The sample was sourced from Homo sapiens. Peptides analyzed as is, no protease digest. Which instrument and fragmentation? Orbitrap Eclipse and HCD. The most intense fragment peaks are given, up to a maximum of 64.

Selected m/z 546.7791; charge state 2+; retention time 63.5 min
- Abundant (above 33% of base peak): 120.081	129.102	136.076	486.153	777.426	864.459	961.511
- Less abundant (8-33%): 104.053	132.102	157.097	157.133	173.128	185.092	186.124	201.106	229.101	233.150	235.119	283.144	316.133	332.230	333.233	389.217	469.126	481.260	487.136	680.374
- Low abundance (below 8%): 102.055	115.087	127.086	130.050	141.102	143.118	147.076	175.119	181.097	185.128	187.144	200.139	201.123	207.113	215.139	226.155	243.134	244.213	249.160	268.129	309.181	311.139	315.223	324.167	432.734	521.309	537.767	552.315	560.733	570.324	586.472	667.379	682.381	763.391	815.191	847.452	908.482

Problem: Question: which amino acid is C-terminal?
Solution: Residue: leucine or isoleucine (L/I).

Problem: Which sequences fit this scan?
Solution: MPSPFRSSAL
Match probability: 0.99

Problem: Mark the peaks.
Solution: immonium M (104.053) | immonium F (120.081) | y1 (132.102) | y2-H2O (185.128) | a2 (201.106) | b2 (229.101) | b3 (316.133) | y7 2+ (389.217) | y8 2+ (432.734) | y9 2+ (481.260) | y6 (680.374) | y7 (777.426) | y8 (864.459) | y9 (961.511)

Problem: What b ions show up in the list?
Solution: b2 and b3.

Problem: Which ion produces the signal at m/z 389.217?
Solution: Peak m/z 389.217 -> y7 2+: the last 7 residues (PFRSSAL), charge 2+.